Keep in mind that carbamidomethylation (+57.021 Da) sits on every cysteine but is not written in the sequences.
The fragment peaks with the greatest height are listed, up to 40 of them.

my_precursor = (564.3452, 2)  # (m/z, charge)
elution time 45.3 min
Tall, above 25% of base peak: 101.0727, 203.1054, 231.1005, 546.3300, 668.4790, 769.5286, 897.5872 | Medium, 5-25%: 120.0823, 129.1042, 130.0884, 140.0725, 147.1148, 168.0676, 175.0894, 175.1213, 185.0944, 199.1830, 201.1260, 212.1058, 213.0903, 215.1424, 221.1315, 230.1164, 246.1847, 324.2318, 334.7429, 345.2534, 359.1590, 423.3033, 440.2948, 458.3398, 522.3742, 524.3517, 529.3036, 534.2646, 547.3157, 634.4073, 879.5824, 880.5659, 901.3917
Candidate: TEQTPLLVVK
Match confidence: 0.99
Formula: C51H90N12O16 | Monoisotopic mass: 1126.6598 Da | Share of listed intensity explained: 72% | Bond coverage: 7 of 9 | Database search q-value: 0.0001 | Protein: Transcriptional repressor NrdR (nrdR, A0AAW9JWU6) | Taxon: Carnobacterium maltaromaticum | Neutral mass: 1126.676 Da
Interpreted peaks:
y1	147.1148
y2	246.1847
y3	345.2534
y4	458.3398
y6	668.4790
y6²⁺	334.7429
y7	769.5286
y8	897.5872
b2	231.1005
b3	359.1590
y1-H2O	129.1042
y1-NH3	130.0884
y8-H2O	879.5824
y8-NH3	880.5659
y8-H2O²⁺	440.2948
b2-H2O	213.0903
a2	203.1054
int(QT-H2O)	212.1058
int(QT)	230.1164
int(PLL)	324.2318
int(PLLV)	423.3033
int(PLLVV)	522.3742
imm. Q	101.0727

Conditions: Sample conditions: material: bacterial cells; medium: meat simulation medium; time: exponential growth phase. Cleaved with trypsin. Acquisition details: instrument Q Exactive HF-X, fragmentation HCD.